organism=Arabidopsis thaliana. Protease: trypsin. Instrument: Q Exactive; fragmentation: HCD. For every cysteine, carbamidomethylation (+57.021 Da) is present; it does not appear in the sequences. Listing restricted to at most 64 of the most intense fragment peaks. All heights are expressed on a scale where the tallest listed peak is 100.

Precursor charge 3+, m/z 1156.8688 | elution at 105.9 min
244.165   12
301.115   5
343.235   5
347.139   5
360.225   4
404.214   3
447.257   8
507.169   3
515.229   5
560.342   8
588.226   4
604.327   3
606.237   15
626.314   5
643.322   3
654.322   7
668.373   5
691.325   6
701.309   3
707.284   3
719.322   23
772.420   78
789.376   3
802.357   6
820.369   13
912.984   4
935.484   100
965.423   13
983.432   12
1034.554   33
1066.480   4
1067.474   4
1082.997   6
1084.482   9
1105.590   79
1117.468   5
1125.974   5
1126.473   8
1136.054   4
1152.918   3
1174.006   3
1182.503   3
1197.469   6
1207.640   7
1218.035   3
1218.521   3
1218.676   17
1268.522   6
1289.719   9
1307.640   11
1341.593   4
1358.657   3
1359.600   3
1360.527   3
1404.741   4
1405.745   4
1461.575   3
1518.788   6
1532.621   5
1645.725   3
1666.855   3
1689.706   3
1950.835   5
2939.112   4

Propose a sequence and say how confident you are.
AGMSCVITYTSSTSDQNFNDAIAVYPDLSNVK
Estimated confidence: firm

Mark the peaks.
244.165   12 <unassigned>
301.115   5 <internal-NDA>
343.235   5 <unassigned>
347.139   5 <b4>
360.225   4 <y3>
404.214   3 <unassigned>
447.257   8 <y4>
507.169   3 <b5>
515.229   5 <unassigned>
560.342   8 <y5>
588.226   4 <b6-18>
604.327   3 <unassigned>
606.237   15 <b6>
626.314   5 <internal-PDLSNV>
643.322   3 <unassigned>
654.322   7 <unassigned>
668.373   5 <unassigned>
691.325   6 <a7>
701.309   3 <b7-18>
707.284   3 <unassigned>
719.322   23 <b7>
772.420   78 <y7>
789.376   3 <unassigned>
802.357   6 <b8-18>
820.369   13 <b8>
912.984   4 <unassigned>
935.484   100 <y8>
965.423   13 <b9-18>
983.432   12 <b9>
1034.554   33 <y9>
1066.480   4 <b10-18>
1067.474   4 <b10-18 M+1>
1082.997   6 <unassigned>
1084.482   9 <b10>
1105.590   79 <y10>
1117.468   5 <unassigned>
1125.974   5 <unassigned>
1126.473   8 <unassigned>
1136.054   4 <unassigned>
1152.918   3 <unassigned>
1174.006   3 <unassigned>
1182.503   3 <unassigned>
1197.469   6 <unassigned>
1207.640   7 <unassigned>
1218.035   3 <unassigned>
1218.521   3 <unassigned>
1218.676   17 <y11>
1268.522   6 <unassigned>
1289.719   9 <y12>
1307.640   11 <unassigned>
1341.593   4 <b13-18>
1358.657   3 <unassigned>
1359.600   3 <b13>
1360.527   3 <unassigned>
1404.741   4 <y13>
1405.745   4 <y13 M+1>
1461.575   3 <unassigned>
1518.788   6 <y14>
1532.621   5 <unassigned>
1645.725   3 <unassigned>
1666.855   3 <unassigned>
1689.706   3 <b16>
1950.835   5 <b18>
2939.112   4 <unassigned>

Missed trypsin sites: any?
It has none.

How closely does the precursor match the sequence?
Calculation gives m/z 1156.8693, hence an error of -0.4 ppm.

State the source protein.
Haloacid dehalogenase-like hydrolase domain-containing protein At4g39970 (At4g39970, Q680K2), residues 270 to 301.